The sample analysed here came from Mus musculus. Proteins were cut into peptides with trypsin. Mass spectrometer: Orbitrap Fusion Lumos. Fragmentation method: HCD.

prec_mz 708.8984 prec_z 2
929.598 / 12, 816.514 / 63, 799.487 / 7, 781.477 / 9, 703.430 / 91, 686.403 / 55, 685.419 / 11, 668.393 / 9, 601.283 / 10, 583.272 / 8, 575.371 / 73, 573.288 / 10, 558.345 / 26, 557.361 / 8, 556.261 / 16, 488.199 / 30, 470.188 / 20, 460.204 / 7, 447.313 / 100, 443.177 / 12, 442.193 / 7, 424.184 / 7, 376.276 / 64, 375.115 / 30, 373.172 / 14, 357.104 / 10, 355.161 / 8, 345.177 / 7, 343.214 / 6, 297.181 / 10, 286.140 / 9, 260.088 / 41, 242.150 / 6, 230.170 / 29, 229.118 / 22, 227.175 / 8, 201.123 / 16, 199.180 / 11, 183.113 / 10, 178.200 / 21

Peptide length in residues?
A total of 11 residues.

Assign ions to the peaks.
- 199.180: internal LL-CO
- 201.123: a2
- 227.175: internal LL
- 229.118: b2
- 230.170: whole tag
- 242.150: internal LQ
- 260.088: internal DSG
- 286.140: internal GDL
- 345.177: a4
- 355.161: b4-H2O
- 373.172: b4
- 375.115: internal DSGD
- 376.276: y1
- 447.313: y2
- 460.204: a5
- 470.188: b5-H2O
- 488.199: b5
- 557.361: y3-H2O
- 558.345: y3-NH3
- 573.288: a6
- 575.371: y3
- 583.272: b6-H2O
- 601.283: b6
- 685.419: y4-H2O
- 686.403: y4-NH3
- 703.430: y4
- 799.487: y5-NH3
- 816.514: y5
- 929.598: y6

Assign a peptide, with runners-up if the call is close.
LDSGDLLQQAK[+229.1629]
Assignment confidence: 98%